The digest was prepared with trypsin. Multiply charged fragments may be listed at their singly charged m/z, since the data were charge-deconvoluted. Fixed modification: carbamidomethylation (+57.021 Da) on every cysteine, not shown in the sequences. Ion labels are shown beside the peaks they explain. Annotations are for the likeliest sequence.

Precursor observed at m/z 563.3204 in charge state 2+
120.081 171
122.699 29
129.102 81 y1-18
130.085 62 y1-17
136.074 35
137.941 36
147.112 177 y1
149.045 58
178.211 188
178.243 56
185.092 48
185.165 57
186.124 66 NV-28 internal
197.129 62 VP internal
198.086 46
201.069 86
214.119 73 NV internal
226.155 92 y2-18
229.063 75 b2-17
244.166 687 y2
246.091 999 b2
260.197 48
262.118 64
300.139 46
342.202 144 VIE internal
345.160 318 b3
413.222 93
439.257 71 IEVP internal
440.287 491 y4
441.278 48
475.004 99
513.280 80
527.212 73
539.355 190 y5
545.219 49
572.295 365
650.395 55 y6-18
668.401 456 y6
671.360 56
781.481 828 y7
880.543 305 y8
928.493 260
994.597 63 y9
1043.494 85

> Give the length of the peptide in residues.
The peptide is 10 residues long.

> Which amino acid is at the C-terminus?
It is lysine (K).

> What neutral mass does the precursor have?
Computed: 1124.626 Da. Method: (m/z − 1.00728) × 2.

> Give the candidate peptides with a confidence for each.
MNVIEVPVPK
Confidence: 0.99
Close rivals: none found

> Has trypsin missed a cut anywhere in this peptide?
Missed sites: 0.

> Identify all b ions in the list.
b2 and b3.

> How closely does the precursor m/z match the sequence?
Calculated m/z: 563.3205; error: -0.1 ppm.